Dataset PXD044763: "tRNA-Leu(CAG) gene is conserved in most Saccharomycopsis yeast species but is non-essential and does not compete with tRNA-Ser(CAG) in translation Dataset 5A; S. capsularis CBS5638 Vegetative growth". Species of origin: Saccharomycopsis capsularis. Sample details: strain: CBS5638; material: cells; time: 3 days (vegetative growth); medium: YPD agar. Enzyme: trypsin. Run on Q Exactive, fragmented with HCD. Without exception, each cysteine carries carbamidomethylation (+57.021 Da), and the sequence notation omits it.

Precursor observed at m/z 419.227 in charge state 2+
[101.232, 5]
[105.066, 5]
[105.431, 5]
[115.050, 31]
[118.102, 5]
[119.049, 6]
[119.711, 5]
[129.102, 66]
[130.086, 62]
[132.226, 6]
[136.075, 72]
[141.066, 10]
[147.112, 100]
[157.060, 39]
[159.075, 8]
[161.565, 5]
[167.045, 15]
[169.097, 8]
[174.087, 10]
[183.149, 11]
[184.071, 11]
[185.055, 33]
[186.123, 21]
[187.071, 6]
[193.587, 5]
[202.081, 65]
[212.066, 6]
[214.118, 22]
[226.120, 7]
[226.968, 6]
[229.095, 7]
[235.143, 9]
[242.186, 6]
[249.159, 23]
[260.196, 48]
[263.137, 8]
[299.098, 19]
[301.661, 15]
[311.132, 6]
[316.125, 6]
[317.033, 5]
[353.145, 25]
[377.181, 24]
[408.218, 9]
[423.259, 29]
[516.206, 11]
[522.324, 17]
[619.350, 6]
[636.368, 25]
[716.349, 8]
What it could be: {"NSNVYLK": "98%"}
Calculated monoisotopic mass: 836.4392 Da
Source protein: Mdm1 protein (DASC09_006410, A0AAV5QFD9)
Position in protein: 652-658
Measured neutral mass: 836.439 Da
Order not shown by the fragments: N1-S2
Assignments: 147.112 y1+, 136.075 immonium Y, 129.102 y1-H2O+, 202.081 b2+, 130.086 y1-NH3+, 260.196 y2+, 185.055 b2-NH3+, 423.259 y3+, 636.368 y5+, 377.181 int(NVY), 214.118 int(NV), 186.123 int(NV-CO), 299.098 b3-NH3+, 522.324 y4+, 184.071 b2-H2O+, 174.087 a2+, 235.143 int(VY-CO), 263.137 int(VY), 316.125 b3+, 242.186 y2-H2O+